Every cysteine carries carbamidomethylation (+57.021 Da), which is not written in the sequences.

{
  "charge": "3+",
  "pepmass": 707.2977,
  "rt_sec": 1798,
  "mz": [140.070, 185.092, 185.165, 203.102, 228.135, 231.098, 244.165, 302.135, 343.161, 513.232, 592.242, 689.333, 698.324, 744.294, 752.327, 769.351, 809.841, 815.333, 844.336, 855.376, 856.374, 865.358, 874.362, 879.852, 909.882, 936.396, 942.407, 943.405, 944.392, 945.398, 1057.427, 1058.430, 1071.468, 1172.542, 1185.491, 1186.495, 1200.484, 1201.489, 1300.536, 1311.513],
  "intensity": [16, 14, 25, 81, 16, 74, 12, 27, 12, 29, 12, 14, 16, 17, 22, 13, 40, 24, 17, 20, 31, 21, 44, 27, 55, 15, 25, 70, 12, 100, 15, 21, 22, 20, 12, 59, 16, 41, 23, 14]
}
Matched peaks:
| m/z | ion |
|---|---|
| 513.232 | y(4) |
| 1172.542 | y(10) |
| 752.327 | y(13)²⁺ +SDE |
| 809.841 | y(14)²⁺ +D |
| 874.362 | y(15)²⁺ +E |
| 909.882 | y(16)²⁺ +A |
| 945.398 | y(17)²⁺ +A |
| 231.098 | b(2) +TE |
| 302.135 | b(3) +A |
| 865.358 | y(15)-H2O²⁺ |
| 936.396 | y(17)-H2O²⁺ |
| 203.102 | a(2) |
Matches:
  TEAAEDSDESSKEEVHDEL | 90%
Mods: none | Formula: C84H130N22O42 | Calculated mass: 2118.8713 Da | Precursor mass error: -0.0 ppm | Bonds covered: 7 of 18 | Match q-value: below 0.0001 | Species: Pisum sativum | Neutral mass: 2118.871 Da | Order taken from the database: T1-E2, S7-E9, S10-V15, H16-L19

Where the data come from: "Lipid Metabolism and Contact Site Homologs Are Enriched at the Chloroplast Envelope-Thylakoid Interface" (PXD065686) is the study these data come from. organism=Lathyrus oleraceus. Conditions of this sample: material: chloroplast membrane fraction; extract: sucrose gradient membrane fraction, in-gel tryptic digest. Digested with trypsin. Instrument used: Orbitrap Eclipse.